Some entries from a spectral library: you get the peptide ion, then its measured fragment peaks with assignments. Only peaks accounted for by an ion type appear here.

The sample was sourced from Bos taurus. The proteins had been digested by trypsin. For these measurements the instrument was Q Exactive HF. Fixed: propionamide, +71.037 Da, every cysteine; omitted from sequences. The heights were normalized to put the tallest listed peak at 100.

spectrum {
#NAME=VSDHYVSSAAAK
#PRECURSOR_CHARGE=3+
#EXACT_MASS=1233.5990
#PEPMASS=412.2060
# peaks
    110.071: 20 "H immonium"
    129.102: 21 "y1-18"
    130.086: 10 "y1-17"
    136.076: 100 "Y immonium"
    147.113: 17 "y1"
    187.107: 9 "b2"
    218.149: 11 "y2"
    289.187: 7 "y3"
    322.114: 7 "int SDH-18"
    340.124: 9 "int SDH"
    447.252: 6 "y5"
    467.241: 16 "y9(2+)"
    503.187: 8 "int SDHY"
    534.285: 14 "y6"
    559.264: 7 "y11-18(2+)"
    568.274: 21 "y11(2+)"
    633.356: 9 "y7"
    796.418: 12 "y8"
}
Probability correct: 0.99

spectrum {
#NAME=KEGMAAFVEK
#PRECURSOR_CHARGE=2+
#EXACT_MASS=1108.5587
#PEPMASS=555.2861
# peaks
    84.045: 4 "E-18 immonium"
    84.081: 100 "K-17 immonium"
    101.107: 9 "a1"
    102.055: 11 "E immonium"
    120.081: 12 "F immonium"
    129.102: 98 "y1-18"
    130.086: 15 "y1-17"
    147.113: 30 "y1"
    240.134: 26 "b2-18"
    241.117: 5 "b2-17"
    258.145: 27 "b2"
    276.155: 18 "y2"
    298.138: 3 "b3-17"
    375.222: 7 "y3"
    522.290: 8 "y4"
    546.772: 21 "precursor-17(2+)"
    588.284: 7 "b6"
    593.327: 5 "y5"
    664.367: 10 "y6"
    735.348: 11 "b7"
    834.408: 9 "b8"
    852.426: 31 "y8"
    963.451: 9 "b9"
    981.468: 29 "y9"
}
Probability correct: 0.99

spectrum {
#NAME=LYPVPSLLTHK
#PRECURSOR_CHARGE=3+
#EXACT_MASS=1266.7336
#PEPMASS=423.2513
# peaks
    110.071: 8 "H immonium"
    129.102: 8 "y1-18"
    130.087: 9 "y1-17"
    136.075: 100 "Y immonium"
    147.112: 8 "y1"
    169.133: 96 "int PV-28"
    197.128: 35 "int PV"
    249.159: 79 "a2"
    266.159: 7 "y2-18"
    277.154: 15 "b2"
    284.169: 11 "y2"
    398.239: 42 "y7(2+)"
    498.299: 7 "y4"
    611.385: 6 "y5"
    698.419: 10 "y6"
    777.465: 7 "y7-18"
    795.468: 67 "y7"
}
Probability correct: 0.99